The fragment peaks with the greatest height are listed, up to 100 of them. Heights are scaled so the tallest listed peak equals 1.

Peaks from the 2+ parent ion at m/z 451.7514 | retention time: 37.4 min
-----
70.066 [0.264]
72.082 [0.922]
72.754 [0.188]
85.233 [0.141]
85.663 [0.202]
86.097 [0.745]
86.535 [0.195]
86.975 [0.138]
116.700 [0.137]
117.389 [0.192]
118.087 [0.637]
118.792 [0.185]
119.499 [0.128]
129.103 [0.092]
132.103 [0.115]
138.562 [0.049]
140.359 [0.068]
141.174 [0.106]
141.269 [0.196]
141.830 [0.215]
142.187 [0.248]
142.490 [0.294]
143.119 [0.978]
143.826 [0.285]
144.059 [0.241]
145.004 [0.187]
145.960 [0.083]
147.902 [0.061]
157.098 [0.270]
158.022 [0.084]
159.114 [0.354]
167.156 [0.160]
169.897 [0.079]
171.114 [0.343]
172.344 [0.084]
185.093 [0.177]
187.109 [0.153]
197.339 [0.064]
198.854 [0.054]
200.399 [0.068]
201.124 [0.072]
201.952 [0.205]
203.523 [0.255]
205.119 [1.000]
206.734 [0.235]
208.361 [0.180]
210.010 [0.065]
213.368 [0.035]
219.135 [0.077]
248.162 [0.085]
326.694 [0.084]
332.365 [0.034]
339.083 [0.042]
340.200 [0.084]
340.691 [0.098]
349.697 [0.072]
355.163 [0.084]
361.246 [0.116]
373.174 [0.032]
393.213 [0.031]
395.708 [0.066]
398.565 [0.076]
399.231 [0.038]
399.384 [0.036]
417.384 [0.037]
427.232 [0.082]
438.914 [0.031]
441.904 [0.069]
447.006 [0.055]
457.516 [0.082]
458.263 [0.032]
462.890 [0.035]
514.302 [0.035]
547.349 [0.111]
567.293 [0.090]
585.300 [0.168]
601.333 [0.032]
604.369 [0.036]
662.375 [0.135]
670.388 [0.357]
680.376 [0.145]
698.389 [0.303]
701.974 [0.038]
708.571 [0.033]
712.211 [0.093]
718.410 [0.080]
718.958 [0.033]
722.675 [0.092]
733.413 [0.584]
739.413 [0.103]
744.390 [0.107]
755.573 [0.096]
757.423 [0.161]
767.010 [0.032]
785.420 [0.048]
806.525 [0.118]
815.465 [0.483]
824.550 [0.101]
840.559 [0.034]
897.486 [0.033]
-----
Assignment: SPNKGTLSV
Reliability: 99%
Molecular formula: C38H67N11O14 | Monoisotopic mass: 901.4869 Da | Source protein: Basal cell adhesion molecule (BCAM, P50895) | Residues: 153-161 | Organism: Homo sapiens
Peak assignments: 70.066 (imm. P) | 72.082 (imm. V) | 86.097 (imm. L/I) | 118.087 (y(1)) | 157.098 (a(2)) | 185.093 (b(2)) | 187.109 (y(2)-H2O) | 205.119 (y(2)) | 340.200 (internal-PNK) | 340.691 (b(7)-H2O²⁺) | 349.697 (b(7)²⁺) | 393.213 (b(8)²⁺) | 399.231 (y(8)-H2O²⁺) | 427.232 (b(4)) | 458.263 (y(5)-H2O) | 567.293 (b(6)-H2O) | 585.300 (b(6)) | 604.369 (y(6)) | 670.388 (a(7)) | 680.376 (b(7)-H2O) | 698.389 (b(7)) | 718.410 (y(7)) | 757.423 (a(8)) | 785.420 (b(8)) | 815.465 (y(8))

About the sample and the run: The origin of the sample is Homo sapiens. Recorded for this sample: material: ovarian tumor tissue; clinical group: high-grade serous ovarian carcinoma; extract: MHC class I immunoprecipitated peptides (W6/32). Proteolytic digestion was not part of the sample preparation. The mass spectrometer was Q Exactive HF.